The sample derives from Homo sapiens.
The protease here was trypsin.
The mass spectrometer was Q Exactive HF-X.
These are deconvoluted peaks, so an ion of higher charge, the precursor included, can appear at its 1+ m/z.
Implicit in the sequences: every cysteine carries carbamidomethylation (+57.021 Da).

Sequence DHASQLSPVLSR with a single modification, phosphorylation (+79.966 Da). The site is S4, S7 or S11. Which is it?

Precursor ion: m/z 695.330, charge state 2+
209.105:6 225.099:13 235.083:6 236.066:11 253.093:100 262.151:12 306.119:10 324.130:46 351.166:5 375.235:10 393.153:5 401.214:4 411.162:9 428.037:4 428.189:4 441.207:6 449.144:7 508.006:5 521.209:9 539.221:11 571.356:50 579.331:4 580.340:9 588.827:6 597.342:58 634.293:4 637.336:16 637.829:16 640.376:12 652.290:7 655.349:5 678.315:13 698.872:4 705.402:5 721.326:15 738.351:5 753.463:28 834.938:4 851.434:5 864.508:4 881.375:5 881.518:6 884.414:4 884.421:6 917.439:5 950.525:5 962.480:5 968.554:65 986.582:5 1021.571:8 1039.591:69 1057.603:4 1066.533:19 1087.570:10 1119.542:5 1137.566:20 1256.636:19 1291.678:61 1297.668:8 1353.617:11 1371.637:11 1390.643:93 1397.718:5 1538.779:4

The modification resides on S7; written in full, DHASQLS[Phospho]PVLSR. Localization to S7 is in line with b4 at 411.162, b5 at 539.221 and y7 at 851.434; localization to S4 is not. Compatible with y2 at 262.151, y3 at 375.235 and y5 at 571.356: S7. Not compatible: S11.

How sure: confident
Peak annotations: int HA = 209.105 | a2 = 225.099 | b2-18 = 235.083 | b2 = 253.093 | y2 = 262.151 | b3-18 = 306.119 | b3 = 324.130 | y3 = 375.235 | b4-18 = 393.153 | b4 = 411.162 | b5-18 = 521.209 | b5 = 539.221 | y5 = 571.356 | y11-98^2+ = 588.827 | b6-18 = 634.293 | y6-98 = 640.376 | b7-98 = 721.326 | y6 = 738.351 | y7-98 = 753.463 | y7 = 851.434 | y8-98 = 881.518 | b9-98 = 917.439 | y9-98 = 968.554 | y10-98 = 1039.591 | y9 = 1066.533 | y10 = 1137.566